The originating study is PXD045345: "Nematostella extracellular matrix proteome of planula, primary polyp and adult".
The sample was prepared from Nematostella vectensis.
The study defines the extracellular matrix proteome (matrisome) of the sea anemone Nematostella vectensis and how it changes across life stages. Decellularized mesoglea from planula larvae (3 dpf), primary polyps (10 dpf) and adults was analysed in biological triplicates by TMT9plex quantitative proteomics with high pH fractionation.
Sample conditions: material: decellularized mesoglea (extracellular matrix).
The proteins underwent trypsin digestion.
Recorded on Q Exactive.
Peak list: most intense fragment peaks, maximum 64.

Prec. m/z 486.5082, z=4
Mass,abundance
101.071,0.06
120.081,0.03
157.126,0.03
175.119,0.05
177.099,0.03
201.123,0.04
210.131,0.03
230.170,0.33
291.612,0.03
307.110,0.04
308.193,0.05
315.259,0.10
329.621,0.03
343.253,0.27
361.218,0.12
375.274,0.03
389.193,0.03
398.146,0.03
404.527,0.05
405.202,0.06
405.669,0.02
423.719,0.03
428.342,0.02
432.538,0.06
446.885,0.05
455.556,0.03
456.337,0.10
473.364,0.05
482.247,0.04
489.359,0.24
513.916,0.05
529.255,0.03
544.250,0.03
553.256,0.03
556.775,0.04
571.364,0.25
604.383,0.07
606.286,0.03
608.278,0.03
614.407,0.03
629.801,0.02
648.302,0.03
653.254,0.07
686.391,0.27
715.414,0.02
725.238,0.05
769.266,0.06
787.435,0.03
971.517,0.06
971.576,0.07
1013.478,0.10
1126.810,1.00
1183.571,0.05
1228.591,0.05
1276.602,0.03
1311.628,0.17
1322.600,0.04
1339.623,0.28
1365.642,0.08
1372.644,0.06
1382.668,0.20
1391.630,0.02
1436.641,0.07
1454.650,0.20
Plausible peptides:
1. (+229.16)-IIDDTVGTEQDIK(+229.16) plus a calcium ion in place of two protons (+37.947 Da), site not determined 0.90
Identified fragments: 101.07 Imm-Q, 230.17 tag ion, 315.26 a1, 343.25 b1, 428.34 a2, 456.34 b2, 482.25 p-NH3 4+, 489.36 y2, 529.26 y7 2+, 571.36 b3, 604.38 y3, 686.39 b4, 715.41 y4-NH3, 787.44 b5, 1311.63 a10, 1322.60 b10-NH3, 1339.62 b10, 1372.64 y10, 1436.64 b11-H2O, 1454.65 b11